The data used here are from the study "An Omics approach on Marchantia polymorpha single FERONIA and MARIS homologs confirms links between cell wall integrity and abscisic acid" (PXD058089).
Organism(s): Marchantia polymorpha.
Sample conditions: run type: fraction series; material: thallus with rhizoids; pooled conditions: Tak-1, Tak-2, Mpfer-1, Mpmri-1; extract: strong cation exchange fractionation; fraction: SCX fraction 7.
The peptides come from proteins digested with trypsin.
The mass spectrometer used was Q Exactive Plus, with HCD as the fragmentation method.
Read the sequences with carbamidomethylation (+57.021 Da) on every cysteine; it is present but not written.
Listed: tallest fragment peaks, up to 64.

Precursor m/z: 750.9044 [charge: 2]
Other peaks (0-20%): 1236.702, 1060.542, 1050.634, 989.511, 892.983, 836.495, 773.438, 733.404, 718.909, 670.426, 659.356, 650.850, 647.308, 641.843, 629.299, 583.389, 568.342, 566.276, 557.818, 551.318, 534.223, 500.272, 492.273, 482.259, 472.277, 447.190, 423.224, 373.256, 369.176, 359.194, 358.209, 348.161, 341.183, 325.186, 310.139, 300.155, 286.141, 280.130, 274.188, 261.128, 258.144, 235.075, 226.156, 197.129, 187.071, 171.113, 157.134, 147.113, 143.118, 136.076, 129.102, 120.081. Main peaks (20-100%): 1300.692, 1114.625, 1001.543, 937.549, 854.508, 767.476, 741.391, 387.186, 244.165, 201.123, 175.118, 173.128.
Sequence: TVGELM[Oxidation]SPSPLVVR
Reliability: strong, 90%
Competing matches: n/a
PTMs: oxidation on M6; Molecular formula: C65H113N17O21S; Calculated monoisotopic mass: 1499.8018 Da; Precursor mass error: -5.0 ppm; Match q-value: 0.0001; Neutral mass: 1499.794 Da
Fragment matches:
mz,ion
175.118,y1
274.188,y2
373.256,y3
583.389,y5
670.426,y6
767.476,y7
854.508,y8
1001.543,y9
1114.625,y10
557.818,y10^2
1300.692,y12
650.850,y12^2
201.123,b2
258.144,b3
387.186,b4
500.272,b5
647.308,b6
836.495,y8-H2O
937.549,y9-CH4SO
492.273,y9-H2O^2
1050.634,y10-CH4SO
641.843,y12-H2O^2
369.176,b4-H2O
482.259,b5-H2O
629.299,b6-H2O
173.128,a2
359.194,a4
472.277,a5
718.909,p-CH4SO^2
187.071,internal GE
235.075,internal M[Oxidation]S
261.128,internal LM[Oxidation]
286.141,internal VGE
300.155,internal GEL
348.161,internal LM[Oxidation]S
447.190,internal GELM[Oxidation]